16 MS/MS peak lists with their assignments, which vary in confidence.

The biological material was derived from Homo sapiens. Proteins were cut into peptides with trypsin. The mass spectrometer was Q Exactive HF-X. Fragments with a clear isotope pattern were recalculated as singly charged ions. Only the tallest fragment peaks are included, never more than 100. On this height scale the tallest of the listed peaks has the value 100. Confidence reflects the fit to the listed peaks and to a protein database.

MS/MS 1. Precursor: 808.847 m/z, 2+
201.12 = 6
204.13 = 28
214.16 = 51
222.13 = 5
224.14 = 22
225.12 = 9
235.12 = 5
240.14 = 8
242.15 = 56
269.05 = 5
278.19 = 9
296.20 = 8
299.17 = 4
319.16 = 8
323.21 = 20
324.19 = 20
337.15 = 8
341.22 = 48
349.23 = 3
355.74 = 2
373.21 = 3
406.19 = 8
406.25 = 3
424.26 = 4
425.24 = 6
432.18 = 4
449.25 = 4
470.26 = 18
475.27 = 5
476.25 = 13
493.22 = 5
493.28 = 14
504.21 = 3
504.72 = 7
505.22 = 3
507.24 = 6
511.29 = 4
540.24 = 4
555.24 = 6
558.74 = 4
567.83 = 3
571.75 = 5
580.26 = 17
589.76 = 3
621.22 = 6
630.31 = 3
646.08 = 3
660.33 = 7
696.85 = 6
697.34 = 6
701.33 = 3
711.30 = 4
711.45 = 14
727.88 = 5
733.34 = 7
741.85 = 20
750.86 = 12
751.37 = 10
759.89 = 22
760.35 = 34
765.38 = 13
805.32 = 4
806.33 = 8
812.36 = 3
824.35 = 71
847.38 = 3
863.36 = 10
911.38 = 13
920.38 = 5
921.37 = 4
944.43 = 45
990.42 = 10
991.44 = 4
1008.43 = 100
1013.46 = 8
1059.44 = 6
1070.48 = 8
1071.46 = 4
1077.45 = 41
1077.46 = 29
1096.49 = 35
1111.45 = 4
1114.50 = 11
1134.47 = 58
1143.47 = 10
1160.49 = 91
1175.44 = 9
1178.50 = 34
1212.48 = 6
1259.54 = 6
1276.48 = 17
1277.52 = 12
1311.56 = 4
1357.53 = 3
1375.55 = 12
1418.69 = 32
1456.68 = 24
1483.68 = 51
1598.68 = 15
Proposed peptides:
* QLVTS[Phospho]PSPM[Oxidation]SSSDGK (0.98)
Annotated peaks:
201.12 int. VT
204.13 y2
214.16 a2
224.14 b2-H2O
225.12 b2-NH3
242.15 b2
269.05 int. TS[Phospho]
319.16 y3
323.21 b3-H2O
324.19 b3-NH3
341.22 b3
406.19 y4
424.26 b4-H2O
425.24 b4-NH3
504.72 y10 2+
511.29 b5-H3PO4
580.26 y6
589.76 y12-H3PO4 2+
621.22 int. PM[Oxidation]SSSD
806.33 y8-H2O
824.35 y8
847.38 y9-CH4SO
911.38 y9
944.43 y10-CH4SO
990.42 y10-H2O
1008.43 y10
1077.45 y11-H3PO4
1175.44 y11
1178.50 y12-H3PO4
1212.48 y12-CH4SO
1276.48 y12
1311.56 y13-CH4SO
1357.53 y13-H2O
1375.55 y13

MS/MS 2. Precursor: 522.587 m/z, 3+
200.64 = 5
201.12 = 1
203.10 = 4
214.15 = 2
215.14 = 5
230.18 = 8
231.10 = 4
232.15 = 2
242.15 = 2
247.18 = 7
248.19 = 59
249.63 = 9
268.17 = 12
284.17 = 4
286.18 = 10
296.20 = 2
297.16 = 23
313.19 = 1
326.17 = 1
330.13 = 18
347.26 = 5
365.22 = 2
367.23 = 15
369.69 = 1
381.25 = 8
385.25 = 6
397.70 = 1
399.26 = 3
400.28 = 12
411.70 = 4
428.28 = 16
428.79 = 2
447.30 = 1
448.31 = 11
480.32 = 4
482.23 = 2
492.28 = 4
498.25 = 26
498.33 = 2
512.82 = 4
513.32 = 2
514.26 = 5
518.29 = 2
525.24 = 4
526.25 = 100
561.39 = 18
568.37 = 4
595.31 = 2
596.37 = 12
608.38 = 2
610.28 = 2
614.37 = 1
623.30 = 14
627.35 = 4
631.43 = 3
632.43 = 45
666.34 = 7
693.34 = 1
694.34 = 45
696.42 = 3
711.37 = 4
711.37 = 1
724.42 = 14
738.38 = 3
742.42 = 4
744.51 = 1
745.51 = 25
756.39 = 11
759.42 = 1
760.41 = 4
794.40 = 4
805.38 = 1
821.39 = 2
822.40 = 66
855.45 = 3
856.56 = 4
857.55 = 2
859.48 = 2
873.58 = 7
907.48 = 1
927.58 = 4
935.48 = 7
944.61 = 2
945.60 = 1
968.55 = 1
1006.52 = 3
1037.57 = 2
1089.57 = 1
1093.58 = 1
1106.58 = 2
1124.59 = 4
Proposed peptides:
* ITES[Phospho]SLVEITEHK (0.35)
* ITESS[Phospho]LVEITEHK (0.35)
* IT[Phospho]ESSLVEITEHK (0.20)
Too few site-determining ions to place the modification firmly.
Annotated peaks for the first candidate:
215.14 b2
284.17 y2
326.17 b3-H2O
369.69 y6-H2O 2+
514.26 y4
627.35 y5
738.38 y6-H2O
756.39 y6
855.45 y7
968.55 y8
1037.57 y9-H2O
1124.59 y10-H3PO4

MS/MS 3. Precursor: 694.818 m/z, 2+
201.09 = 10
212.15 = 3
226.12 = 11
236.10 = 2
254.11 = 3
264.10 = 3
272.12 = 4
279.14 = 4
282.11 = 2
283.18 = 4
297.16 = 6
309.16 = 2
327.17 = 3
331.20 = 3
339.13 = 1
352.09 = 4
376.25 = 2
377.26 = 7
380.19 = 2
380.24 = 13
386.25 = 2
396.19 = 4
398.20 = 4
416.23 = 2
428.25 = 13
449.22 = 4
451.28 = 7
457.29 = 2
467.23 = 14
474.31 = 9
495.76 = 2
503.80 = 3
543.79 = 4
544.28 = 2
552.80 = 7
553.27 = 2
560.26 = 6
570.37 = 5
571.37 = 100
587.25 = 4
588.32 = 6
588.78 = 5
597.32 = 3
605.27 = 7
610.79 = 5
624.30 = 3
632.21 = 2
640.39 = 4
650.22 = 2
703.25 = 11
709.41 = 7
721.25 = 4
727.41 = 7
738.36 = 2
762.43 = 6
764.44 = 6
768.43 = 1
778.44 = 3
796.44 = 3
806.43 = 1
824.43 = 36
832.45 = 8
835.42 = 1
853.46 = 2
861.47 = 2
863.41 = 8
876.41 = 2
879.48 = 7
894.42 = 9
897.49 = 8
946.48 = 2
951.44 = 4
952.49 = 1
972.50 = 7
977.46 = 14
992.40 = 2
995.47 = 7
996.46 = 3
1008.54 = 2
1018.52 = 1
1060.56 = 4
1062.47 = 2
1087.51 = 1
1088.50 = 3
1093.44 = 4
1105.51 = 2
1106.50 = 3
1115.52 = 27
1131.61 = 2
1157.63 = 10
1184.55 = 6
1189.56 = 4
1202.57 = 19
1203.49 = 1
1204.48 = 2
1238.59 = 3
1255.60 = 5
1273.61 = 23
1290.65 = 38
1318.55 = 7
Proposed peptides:
* DS[Phospho]PGKPPMAPPSK (0.98)
Annotated peaks:
282.11 b3-H3PO4
331.20 y3
339.13 b4-H3PO4
352.09 a3
428.25 y4
467.23 b5-H3PO4
588.32 y12-H3PO4 2+
806.43 y8-H2O
824.43 y8
863.41 b9-H3PO4
1255.60 y12-H2O
1273.61 y12

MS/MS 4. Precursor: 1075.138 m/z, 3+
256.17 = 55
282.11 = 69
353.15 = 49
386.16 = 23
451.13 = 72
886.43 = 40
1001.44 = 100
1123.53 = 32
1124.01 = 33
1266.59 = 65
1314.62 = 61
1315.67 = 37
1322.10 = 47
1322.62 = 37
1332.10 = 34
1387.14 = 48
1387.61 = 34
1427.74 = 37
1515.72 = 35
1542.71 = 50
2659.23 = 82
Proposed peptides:
* S[Phospho]PDALESAQSEEEVDELSLIDHNEIMSR (0.60)
Annotated peaks:
282.11 b3-H3PO4
353.15 b4-H3PO4
451.13 b4
886.43 y7
1001.44 y8
1322.10 y23-NH3 2+
1387.14 y24 2+
1427.74 y12

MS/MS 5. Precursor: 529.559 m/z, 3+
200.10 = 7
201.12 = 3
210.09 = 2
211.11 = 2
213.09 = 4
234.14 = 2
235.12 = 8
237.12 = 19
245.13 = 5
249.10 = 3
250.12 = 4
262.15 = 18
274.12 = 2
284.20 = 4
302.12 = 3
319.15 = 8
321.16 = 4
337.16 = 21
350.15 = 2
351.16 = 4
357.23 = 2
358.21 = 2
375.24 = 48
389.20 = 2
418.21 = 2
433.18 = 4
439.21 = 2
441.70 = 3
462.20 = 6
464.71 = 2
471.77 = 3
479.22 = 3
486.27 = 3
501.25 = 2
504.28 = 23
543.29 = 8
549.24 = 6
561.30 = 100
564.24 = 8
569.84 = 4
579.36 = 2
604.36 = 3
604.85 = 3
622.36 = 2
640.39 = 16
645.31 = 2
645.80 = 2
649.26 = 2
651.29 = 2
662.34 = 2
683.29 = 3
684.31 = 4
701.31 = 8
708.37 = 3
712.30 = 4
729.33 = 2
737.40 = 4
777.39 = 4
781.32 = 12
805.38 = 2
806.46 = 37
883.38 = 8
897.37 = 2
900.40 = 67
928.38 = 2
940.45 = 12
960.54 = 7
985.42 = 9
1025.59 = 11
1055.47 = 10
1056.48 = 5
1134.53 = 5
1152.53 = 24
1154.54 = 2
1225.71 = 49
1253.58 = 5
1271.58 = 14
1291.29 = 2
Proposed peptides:
* AQHPDYS[Phospho]FGELSR (0.99)
Annotated peaks:
200.10 b2
201.12 int. LS
213.09 int. PD
235.12 int. HP
245.13 y2-NH3
262.15 y2
319.15 b3-H2O
337.16 b3
350.15 int. HPD
357.23 y3-H2O
358.21 y3-NH3
375.24 y3
389.20 y7-H3PO4 2+
486.27 y4-H2O
504.28 y4
543.29 y5-H2O
549.24 b5
561.30 y5
645.31 y11-H3PO4 2+
684.31 a6
708.37 y6
712.30 b6
777.39 y7-H3PO4
781.32 b7-H3PO4
940.45 y8-H3PO4
985.42 b9-H3PO4
1152.53 y10-H3PO4

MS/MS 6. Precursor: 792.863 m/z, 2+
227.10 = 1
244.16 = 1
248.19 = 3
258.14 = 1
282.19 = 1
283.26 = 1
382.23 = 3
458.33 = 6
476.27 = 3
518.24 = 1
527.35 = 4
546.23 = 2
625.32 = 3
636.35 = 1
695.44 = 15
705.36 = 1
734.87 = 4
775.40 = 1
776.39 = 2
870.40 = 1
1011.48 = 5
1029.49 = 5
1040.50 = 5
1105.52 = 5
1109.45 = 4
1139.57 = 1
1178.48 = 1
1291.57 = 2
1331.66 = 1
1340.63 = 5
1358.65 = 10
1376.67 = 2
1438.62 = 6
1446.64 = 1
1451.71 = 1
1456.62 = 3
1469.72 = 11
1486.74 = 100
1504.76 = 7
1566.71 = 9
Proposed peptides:
* RRS[Phospho]PGLC[Carbamidomethyl]SDSLEK (0.90)
Annotated peaks:
258.14 y2-H2O
382.23 b3-H3PO4
476.27 y4
546.23 b9-H2O 2+
1011.48 b9-H3PO4
1105.52 y10
1109.45 b9
1178.48 b10-H2O
1291.57 b11-H2O
1340.63 b12-H3PO4
1438.62 b12

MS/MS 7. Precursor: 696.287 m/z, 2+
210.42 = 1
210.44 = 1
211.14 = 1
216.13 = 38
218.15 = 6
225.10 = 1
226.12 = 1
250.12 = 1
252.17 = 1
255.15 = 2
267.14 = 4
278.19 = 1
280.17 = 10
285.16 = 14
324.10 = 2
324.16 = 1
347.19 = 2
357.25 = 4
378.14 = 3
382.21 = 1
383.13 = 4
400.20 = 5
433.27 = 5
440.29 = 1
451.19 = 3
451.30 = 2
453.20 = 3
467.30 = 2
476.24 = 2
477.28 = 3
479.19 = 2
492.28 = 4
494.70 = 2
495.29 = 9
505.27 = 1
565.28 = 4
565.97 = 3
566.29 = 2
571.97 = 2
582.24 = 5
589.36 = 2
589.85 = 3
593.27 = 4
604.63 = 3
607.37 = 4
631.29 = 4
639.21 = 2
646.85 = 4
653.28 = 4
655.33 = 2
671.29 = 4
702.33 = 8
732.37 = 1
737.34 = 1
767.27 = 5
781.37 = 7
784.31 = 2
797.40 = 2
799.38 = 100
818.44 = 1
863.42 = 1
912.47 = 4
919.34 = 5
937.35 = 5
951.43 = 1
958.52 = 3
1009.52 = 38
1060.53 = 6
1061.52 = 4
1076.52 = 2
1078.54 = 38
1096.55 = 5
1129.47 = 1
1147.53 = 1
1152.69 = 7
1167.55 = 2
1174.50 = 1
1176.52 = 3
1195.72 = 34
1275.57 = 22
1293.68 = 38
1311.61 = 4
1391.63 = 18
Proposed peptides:
* [Gln->pyro-Glu]-QETHC[Carbamidomethyl]QST[Phospho]PLK (0.60)
* [Gln->pyro-Glu]-QETHC[Carbamidomethyl]QS[Phospho]TPLK (0.30)
Too few site-determining ions to place the modification firmly.
Annotated peaks for the first candidate:
357.25 y3
440.29 y4-H3PO4
451.19 a4
479.19 b4
639.21 b5
767.27 b6
937.35 b8-H3PO4

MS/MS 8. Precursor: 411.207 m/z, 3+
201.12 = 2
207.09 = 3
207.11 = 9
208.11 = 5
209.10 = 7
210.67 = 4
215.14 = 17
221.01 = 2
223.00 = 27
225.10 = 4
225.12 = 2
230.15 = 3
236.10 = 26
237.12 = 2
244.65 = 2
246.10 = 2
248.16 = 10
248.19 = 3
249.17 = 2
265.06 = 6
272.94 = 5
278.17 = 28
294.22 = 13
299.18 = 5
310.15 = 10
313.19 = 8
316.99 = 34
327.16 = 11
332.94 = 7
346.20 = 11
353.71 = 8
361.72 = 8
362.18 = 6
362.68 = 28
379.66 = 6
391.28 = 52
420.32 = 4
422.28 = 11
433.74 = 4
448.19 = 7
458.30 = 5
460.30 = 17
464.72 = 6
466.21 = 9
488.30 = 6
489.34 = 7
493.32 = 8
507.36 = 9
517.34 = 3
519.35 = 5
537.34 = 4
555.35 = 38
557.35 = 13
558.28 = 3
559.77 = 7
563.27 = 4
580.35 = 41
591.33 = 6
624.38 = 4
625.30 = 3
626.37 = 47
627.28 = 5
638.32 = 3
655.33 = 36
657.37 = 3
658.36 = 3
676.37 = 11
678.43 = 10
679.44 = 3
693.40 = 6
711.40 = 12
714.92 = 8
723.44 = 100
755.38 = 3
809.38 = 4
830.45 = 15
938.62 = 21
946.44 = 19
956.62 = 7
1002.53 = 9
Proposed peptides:
* ITAHSS[Phospho]PPLTK (0.75)
* ITAHS[Phospho]SPPLTK (0.15)
Too few site-determining ions to place the modification firmly.
Annotated peaks for the first candidate:
215.14 b2
230.15 y2-H2O
248.16 y2
458.30 y4
464.72 y8-H2O 2+
537.34 y5-H2O
555.35 y5
559.77 y10 2+
624.38 y6-H3PO4
711.40 y7-H3PO4
809.38 y7
946.44 y8

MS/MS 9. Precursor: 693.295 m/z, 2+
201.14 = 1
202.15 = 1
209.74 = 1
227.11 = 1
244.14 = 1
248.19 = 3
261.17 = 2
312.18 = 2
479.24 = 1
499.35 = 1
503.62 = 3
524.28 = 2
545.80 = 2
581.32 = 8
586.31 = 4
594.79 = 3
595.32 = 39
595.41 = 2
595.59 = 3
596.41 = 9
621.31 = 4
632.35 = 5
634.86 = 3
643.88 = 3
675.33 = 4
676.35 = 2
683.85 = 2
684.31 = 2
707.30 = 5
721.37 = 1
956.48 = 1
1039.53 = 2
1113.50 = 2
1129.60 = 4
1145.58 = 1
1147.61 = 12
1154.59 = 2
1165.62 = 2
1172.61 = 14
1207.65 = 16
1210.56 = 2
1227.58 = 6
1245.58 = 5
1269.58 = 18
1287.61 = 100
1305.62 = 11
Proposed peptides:
* SRS[Phospho]RAS[Phospho]PATHR (0.85)
* S[Phospho]RSRAS[Phospho]PATHR (0.05)
Too few site-determining ions to place the modification firmly.
Annotated peaks for the first candidate:
227.11 b2-NH3
244.14 b2
312.18 y2
581.32 y5
707.30 b6-H3PO4
721.37 y7-H3PO4
1113.50 b10-H3PO4

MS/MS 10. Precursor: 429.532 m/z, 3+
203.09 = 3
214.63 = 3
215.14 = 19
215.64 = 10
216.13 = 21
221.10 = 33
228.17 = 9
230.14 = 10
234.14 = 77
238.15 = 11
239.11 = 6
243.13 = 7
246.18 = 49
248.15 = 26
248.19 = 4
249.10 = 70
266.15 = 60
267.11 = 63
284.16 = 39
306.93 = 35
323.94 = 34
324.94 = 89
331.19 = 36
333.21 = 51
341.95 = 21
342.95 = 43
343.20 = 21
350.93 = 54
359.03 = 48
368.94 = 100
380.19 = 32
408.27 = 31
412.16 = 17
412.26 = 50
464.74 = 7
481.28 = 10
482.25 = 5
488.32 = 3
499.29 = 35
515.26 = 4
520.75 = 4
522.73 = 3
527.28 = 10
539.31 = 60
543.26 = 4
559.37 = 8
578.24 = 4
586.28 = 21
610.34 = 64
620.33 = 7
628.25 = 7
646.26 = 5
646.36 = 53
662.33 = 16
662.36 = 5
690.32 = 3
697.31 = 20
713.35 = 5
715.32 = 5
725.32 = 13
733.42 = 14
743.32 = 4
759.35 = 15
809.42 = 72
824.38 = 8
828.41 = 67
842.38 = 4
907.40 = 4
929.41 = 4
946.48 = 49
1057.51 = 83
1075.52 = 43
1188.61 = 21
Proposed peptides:
* IEHYFS[Phospho]PVSK (0.99)
Annotated peaks:
215.14 a2
215.64 y4 2+
216.13 y2-H2O
234.14 y2
243.13 b2
266.15 int. PVS-H2O
284.16 int. PVS
333.21 y3
380.19 b3
412.26 y4-H2O
499.29 y5-H3PO4
522.73 y8 2+
543.26 b4
578.24 y9-H2O 2+
646.36 y6-H3PO4
662.33 a5
690.32 b5
759.35 b6-H3PO4
809.42 y7-H3PO4
907.40 y7
946.48 y8-H3PO4
1075.52 y9-H3PO4

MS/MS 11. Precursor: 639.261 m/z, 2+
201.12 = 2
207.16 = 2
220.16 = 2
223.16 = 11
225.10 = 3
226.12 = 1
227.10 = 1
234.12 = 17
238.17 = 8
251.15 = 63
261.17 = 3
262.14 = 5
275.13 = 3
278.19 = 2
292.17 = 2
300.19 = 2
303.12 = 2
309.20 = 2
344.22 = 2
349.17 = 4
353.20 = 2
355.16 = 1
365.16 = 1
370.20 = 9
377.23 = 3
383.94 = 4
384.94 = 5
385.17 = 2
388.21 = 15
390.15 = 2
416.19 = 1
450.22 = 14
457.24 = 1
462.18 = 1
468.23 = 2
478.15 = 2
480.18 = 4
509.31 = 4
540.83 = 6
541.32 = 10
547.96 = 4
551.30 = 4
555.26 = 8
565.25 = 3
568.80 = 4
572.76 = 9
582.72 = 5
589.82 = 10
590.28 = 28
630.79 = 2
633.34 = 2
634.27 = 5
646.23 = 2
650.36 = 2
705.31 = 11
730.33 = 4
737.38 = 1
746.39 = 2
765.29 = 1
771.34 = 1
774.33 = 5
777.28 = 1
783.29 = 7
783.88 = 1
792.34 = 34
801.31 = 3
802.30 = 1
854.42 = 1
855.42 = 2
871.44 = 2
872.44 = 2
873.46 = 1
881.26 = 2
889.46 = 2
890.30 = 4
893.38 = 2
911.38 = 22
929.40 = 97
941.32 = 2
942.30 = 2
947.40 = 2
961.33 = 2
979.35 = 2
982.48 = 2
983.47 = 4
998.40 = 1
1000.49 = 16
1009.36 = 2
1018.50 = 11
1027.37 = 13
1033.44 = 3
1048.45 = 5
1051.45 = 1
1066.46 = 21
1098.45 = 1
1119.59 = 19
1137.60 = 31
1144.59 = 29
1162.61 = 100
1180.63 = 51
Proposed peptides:
* LHHSAS[Phospho]DTSDK (0.70)
* LHHS[Phospho]ASDTSDK (0.25)
Too few site-determining ions to place the modification firmly.
Annotated peaks for the first candidate:
223.16 a2
225.10 int. HS
251.15 b2
262.14 y2
275.13 int. HH
349.17 y3
370.20 b3-H2O
388.21 b3
416.19 b8-H3PO4 2+
450.22 y4
565.25 y5
582.72 y10 2+
590.28 p-H3PO4 2+
634.27 y6-H3PO4
705.31 y7-H3PO4
730.33 b7-H3PO4
792.34 y8-H3PO4
890.30 y8
929.40 y9-H3PO4
1009.36 y9-H2O
1027.37 y9
1033.44 b10-H3PO4
1066.46 y10-H3PO4

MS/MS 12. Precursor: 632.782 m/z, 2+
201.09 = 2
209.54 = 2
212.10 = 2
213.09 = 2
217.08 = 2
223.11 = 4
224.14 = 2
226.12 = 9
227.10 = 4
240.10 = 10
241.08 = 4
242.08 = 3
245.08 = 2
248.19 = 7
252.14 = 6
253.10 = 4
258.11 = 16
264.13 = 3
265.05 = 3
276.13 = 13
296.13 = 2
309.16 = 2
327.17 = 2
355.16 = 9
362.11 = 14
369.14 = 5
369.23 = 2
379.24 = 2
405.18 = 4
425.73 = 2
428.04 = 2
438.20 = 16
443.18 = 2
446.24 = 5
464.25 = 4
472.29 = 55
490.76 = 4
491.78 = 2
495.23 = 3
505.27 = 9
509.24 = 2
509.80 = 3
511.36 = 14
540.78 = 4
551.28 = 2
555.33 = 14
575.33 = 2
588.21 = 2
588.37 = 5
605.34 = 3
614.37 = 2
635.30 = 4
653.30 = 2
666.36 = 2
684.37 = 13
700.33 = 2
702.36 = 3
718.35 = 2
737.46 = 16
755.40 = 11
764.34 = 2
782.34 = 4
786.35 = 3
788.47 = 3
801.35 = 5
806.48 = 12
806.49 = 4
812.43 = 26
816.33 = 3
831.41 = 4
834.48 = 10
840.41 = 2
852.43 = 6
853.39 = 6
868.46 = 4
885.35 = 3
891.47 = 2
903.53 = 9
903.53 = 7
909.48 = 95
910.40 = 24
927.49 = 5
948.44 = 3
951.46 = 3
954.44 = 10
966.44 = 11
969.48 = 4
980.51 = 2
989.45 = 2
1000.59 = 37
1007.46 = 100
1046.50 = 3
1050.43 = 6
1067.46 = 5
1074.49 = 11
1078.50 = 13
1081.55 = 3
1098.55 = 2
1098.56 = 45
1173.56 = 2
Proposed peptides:
* GEAPGAET[Phospho]PSLR (0.99)
Annotated peaks:
201.09 int. EA
226.12 int. APG
240.10 b3-H2O
258.11 b3
327.17 a4
355.16 b4
472.29 y4
490.76 y10-H3PO4 2+
495.23 y9-H2O 2+
555.33 y5-H3PO4
635.30 y5-H2O
653.30 y5
684.37 y6-H3PO4
755.40 y7-H3PO4
764.34 y6-H2O
782.34 y6
812.43 y8-H3PO4
853.39 y7
909.48 y9-H3PO4
910.40 y8
980.51 y10-H3PO4
989.45 y9-H2O
1007.46 y9
1078.50 y10

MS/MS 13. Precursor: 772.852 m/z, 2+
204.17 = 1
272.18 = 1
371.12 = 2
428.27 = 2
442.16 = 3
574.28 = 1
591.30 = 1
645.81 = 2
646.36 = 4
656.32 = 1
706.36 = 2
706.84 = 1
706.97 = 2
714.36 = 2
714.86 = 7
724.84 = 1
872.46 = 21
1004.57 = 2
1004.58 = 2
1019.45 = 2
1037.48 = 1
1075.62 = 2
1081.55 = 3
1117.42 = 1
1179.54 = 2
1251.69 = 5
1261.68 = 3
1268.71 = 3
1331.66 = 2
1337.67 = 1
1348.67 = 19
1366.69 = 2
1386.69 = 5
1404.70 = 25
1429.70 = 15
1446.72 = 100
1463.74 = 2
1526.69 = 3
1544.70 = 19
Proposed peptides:
* HLDRS[Phospho]PESDRPR (0.60)
* HLDRSPES[Phospho]DRPR (0.30)
Too few site-determining ions to place the modification firmly.
Annotated peaks for the first candidate:
428.27 y3
591.30 b5-H3PO4
1019.45 b9-H3PO4
1081.55 y9-H3PO4
1117.42 b9
1179.54 y9
1544.70 p

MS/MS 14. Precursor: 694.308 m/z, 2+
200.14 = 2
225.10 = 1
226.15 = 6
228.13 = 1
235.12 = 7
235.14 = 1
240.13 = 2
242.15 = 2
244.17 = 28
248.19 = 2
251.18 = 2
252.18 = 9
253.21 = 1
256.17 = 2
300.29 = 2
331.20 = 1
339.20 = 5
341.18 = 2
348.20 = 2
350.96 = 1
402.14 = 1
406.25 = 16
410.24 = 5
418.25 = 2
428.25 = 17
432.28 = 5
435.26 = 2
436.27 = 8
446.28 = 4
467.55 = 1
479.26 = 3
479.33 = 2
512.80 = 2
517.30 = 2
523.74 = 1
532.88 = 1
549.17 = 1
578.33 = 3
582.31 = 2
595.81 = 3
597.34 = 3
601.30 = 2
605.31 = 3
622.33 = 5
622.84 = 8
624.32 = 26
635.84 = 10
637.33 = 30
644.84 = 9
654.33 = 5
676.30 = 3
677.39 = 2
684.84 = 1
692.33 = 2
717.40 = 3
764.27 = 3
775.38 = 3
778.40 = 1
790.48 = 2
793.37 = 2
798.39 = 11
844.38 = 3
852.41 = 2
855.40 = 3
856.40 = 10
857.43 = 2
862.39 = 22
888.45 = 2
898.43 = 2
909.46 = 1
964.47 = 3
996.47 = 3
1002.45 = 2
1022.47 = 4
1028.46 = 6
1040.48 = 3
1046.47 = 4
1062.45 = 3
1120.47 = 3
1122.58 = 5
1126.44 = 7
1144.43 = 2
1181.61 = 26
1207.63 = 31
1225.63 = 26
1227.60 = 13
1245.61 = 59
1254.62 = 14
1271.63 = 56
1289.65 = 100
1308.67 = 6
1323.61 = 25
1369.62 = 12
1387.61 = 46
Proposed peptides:
* RGPSFM[Oxidation]TS[Phospho]PSPK (0.85)
Annotated peaks:
226.15 y2-H2O
244.17 y2
331.20 y3
410.24 y4-H2O
428.25 y4
523.74 b10-H3PO4 2+
692.33 b6
793.37 b7
862.39 b8-H3PO4
1046.47 b10-H3PO4
1126.44 b10-H2O
1144.43 b10
1387.61 p

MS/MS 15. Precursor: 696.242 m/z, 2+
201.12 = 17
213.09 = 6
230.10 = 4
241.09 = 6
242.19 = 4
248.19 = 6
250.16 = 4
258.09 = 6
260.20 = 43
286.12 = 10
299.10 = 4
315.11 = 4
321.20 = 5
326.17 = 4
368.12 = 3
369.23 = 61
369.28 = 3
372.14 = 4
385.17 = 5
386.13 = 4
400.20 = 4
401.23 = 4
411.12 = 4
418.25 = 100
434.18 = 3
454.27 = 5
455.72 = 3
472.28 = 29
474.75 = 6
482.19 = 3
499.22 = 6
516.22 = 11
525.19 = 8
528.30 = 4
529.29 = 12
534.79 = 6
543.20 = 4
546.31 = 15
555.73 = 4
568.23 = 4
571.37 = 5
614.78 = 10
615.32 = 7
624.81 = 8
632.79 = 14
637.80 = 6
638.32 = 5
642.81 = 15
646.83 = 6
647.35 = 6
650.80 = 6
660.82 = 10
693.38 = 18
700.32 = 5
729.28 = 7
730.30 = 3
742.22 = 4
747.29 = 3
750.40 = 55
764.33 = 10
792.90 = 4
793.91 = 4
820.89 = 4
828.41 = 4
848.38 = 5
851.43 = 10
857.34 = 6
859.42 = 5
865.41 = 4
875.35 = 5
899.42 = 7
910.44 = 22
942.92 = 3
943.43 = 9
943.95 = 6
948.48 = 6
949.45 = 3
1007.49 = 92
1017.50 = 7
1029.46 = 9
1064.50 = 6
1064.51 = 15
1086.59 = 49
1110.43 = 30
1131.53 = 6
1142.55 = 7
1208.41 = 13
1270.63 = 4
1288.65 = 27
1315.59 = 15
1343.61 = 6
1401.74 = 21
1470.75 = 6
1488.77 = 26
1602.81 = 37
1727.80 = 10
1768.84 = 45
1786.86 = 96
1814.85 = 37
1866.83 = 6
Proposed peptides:
* ISDS[Phospho]ES[Phospho]EDPPR (0.75)
* IS[Phospho]DS[Phospho]ESEDPPR (0.05)
* IS[Phospho]DSES[Phospho]EDPPR (0.05)
Too few site-determining ions to place the modification firmly.
Annotated peaks for the first candidate:
201.12 b2
369.23 y3
385.17 b4-H3PO4

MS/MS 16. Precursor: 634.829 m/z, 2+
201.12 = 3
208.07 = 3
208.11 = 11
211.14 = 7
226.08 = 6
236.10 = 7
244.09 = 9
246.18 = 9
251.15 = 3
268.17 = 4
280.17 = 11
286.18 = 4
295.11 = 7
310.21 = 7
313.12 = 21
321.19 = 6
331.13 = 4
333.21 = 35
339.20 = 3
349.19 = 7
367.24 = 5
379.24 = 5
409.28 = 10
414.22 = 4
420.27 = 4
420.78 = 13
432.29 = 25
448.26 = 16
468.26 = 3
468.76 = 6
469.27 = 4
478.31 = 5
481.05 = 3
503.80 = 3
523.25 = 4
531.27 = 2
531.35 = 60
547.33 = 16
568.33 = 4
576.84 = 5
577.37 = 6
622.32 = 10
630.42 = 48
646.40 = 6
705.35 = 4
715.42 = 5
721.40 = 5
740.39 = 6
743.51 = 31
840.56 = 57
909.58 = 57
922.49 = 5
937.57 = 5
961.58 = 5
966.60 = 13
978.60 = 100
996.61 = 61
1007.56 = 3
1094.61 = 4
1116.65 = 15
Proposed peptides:
* SSSS[Phospho]PLVVVSVK (0.95)
Annotated peaks:
211.14 int. PL
244.09 b3-H2O
246.18 y2
268.17 int. VVS-H2O
286.18 int. VVS
310.21 int. PLV
331.13 b4-H3PO4
333.21 y3
409.28 int. PLVV
420.78 y8 2+
432.29 y4
531.35 y5
630.42 y6
743.51 y7
840.56 y8
909.58 y9-H3PO4
996.61 y10-H3PO4
1007.56 y9